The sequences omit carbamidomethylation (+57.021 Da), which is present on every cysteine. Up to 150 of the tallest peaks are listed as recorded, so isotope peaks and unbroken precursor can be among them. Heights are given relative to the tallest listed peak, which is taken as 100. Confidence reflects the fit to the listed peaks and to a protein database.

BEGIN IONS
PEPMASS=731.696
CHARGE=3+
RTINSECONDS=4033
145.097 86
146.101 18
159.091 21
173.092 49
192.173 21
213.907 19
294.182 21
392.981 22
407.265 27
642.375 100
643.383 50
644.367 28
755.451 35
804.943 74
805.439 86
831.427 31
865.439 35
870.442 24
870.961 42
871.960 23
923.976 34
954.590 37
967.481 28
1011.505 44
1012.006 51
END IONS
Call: TASSWEEDWFAKIPLAWR [0.90]
PTMs: none | Theoretical neutral mass: 2192.0691 Da | Explained intensity: 48% | Bond coverage: 7 of 17 | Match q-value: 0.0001 | Protein: Carbohydrate sulfotransferase 12 (CHST12, Q9NRB3) | Species: Homo sapiens | Observed mass: 2192.066 Da
Fragment matches: 642.375 is y5, 145.097 is a2, 643.383 is y5 isotope, 173.092 is b2, 954.590 is y8, 755.451 is y6, 923.976 is y14^2+, 967.481 is y15^2+, 644.367 is y10^2+, 159.091 is imm W, 146.101 is a2 isotope

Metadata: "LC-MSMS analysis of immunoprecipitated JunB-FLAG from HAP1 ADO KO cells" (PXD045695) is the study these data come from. Sample origin: Homo sapiens. Sample details: strain: HAP1; material: cells; genotype: ADO knockout, transfected with JUNB-FLAG plasmid; health: chronic myelogenous leukemia derived cell line; treatment: non-targeting control siRNA; dose: 25 nM siRNA; medium: IMDM; extract: JUNB-FLAG immunoprecipitation (Flag-Trap), Arg-C digest. Acquired on Orbitrap Eclipse with HCD.